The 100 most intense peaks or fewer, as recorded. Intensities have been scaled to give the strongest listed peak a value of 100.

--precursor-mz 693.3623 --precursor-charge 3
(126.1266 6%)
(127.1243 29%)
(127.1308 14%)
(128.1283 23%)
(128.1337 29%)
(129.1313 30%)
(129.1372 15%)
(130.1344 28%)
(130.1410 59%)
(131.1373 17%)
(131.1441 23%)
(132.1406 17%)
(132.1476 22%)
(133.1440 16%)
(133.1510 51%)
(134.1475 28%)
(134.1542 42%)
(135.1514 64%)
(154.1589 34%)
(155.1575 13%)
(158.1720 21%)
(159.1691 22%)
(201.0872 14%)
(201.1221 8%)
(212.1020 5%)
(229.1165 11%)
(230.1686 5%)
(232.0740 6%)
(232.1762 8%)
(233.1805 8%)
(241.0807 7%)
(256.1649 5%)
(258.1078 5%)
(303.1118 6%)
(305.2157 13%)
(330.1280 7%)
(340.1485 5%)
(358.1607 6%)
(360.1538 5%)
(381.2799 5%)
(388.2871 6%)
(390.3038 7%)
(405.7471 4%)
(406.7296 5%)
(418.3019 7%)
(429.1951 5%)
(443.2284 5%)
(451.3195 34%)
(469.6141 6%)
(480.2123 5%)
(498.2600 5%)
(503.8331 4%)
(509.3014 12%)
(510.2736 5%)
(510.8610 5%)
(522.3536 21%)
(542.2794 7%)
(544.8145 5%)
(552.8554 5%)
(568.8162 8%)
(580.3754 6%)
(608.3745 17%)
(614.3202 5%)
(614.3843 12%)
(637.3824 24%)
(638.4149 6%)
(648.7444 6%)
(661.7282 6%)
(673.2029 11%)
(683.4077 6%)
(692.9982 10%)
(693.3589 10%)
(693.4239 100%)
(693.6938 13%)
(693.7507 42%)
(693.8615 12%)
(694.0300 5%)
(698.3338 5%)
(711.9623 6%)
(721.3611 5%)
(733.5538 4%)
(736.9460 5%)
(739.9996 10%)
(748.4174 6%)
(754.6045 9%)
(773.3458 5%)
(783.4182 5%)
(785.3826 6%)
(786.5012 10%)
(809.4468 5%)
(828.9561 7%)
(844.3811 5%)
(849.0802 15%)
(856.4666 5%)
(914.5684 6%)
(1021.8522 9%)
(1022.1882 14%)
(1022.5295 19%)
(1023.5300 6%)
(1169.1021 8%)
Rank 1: VEEALAC(+57.02)AVQELQDAK(+304.21), firm, 99%
Calculated monoisotopic mass: 2077.0686 Da; Share of listed intensity explained: 50%; Bond coverage: 9 of 15; Precursor neutral mass: 2077.065 Da; Residues whose order the peaks leave open: V1-E2, A6-C7, V9-Q13
Fragment annotation:
mz,ion
126.1266,reporter
127.1243,reporter
127.1308,reporter
128.1283,reporter
128.1337,reporter
129.1313,reporter
129.1372,reporter
130.1344,reporter
130.1410,reporter
131.1373,reporter
131.1441,reporter
132.1406,reporter
132.1476,reporter
133.1440,reporter
133.1510,reporter
134.1475,reporter
134.1542,reporter
135.1514,reporter
201.1221,a2
229.1165,b2
340.1485,b3-H2O
358.1607,b3
429.1951,b4
451.3195,y1
522.3536,y2
542.2794,b5
637.3824,y3
693.3589,precursor(3+)
693.6938,precursor(3+) 13C
694.0300,precursor(3+) 13C2
748.4174,y4-NH3
773.3458,b7
844.3811,b8

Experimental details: Organism of origin: Homo sapiens. Experimental condition: run type: fraction series; material: spinal cord tissue; extract: high-pH reversed-phase peptide fraction; fraction: 49. The peptides result from digestion with trypsin. Run on Orbitrap Astral, fragmented with HCD.